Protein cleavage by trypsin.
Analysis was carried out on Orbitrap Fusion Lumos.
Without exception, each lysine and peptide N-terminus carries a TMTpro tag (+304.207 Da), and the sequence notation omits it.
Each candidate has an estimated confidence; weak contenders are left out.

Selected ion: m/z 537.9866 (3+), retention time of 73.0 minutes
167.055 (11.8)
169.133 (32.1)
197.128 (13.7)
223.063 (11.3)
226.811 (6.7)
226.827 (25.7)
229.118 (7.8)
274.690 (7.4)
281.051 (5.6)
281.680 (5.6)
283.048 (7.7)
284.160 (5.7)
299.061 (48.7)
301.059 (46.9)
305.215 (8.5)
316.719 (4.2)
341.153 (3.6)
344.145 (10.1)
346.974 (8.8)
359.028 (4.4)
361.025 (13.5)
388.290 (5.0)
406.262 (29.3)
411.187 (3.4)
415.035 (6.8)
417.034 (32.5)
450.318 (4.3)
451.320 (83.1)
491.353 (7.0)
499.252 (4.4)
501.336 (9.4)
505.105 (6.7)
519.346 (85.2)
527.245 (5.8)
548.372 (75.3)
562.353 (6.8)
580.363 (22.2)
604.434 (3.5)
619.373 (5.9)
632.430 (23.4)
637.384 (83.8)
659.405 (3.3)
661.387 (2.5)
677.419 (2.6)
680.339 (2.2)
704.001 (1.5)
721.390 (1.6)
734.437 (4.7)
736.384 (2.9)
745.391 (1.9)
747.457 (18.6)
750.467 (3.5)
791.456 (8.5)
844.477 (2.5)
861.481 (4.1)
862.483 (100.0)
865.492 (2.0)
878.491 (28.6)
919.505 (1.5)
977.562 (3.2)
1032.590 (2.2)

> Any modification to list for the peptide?
No, there is none to report.

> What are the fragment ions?
451.320: y1 +K
580.363: y2 +E
637.384: y3 +G
750.467: y4 +L
865.492: y5 +D
406.262: b1 +T
519.346: b2 +I
632.430: b3 +I
747.457: b4 +D
862.483: b5 +D
1032.590: b7 +LG
562.353: y2-H2O
281.680: y2-H2O++
619.373: y3-H2O
501.336: b2-H2O
844.477: b5-H2O
491.353: a2
604.434: a3
229.118: internal-ID
344.145: internal-IDD
305.215: intact tag

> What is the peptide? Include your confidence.
TIIDDLGEK
Probability correct: 0.99